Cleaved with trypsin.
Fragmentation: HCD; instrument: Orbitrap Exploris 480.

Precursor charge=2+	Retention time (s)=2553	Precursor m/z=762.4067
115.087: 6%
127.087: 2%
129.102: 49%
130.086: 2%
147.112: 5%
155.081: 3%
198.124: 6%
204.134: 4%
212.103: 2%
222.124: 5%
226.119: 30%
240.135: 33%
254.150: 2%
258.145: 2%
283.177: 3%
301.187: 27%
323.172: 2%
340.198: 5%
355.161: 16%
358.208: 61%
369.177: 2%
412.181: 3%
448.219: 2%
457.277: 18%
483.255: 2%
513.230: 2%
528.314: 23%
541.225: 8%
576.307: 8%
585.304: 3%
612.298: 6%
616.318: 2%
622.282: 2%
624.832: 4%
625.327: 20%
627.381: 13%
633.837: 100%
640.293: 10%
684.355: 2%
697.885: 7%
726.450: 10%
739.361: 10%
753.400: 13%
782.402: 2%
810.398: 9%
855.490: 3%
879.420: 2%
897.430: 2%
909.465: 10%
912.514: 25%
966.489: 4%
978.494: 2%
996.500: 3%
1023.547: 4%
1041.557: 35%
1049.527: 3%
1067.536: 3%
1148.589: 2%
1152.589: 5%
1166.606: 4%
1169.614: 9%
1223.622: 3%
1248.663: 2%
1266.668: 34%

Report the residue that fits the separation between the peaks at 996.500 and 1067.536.
A residue mass of 71.037, that of alanine (A), matches the observed gap of 71.036.

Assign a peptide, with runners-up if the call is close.
EKPQEGEVVAVGPGK
Match confidence: 0.99

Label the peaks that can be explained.
y1+ (147.112), y2+ (204.134), y3+ (301.187), y4+ (358.208), y5+ (457.277), y6+ (528.314), y7+ (627.381), y8+ (726.450), y9+ (855.490), y10+ (912.514), y11+ (1041.557), y12+ (1169.614), y13+ (1266.668), y13++ (633.837), y14++ (697.885), b2+ (258.145), b4+ (483.255), b5+ (612.298), b8+ (897.430), b9+ (996.500), b10+ (1067.536), b11+ (1166.606), b12+ (1223.622), y1-H2O+ (129.102), y1-NH3+ (130.086), y3-H2O+ (283.177), y4-H2O+ (340.198), y11-H2O+ (1023.547), y12-NH3+ (1152.589), y12-H2O++ (576.307), y13-H2O+ (1248.663), y13-H2O++ (624.832), y13-NH3++ (625.327), b2-H2O+ (240.135), b8-H2O+ (879.420), b9-H2O+ (978.494), b10-H2O+ (1049.527), b11-H2O+ (1148.589), parent-H2O++ (753.400), int. GP-CO (127.087), int. GP (155.081), int. PQ-CO (198.124), int. GPG (212.103), int. PQ (226.119), int. VGP (254.150), int. PQE (355.161), int. PQEG (412.181), int. PQEGE (541.225), int. PQEGEV (640.293)

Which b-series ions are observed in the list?
b2, b4, b5, b8, b9, b10, b11 and b12.

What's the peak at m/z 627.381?
The annotation at m/z 627.381 is y7+, which stands for the last 7 residues (VAVGPGK), charge 1+.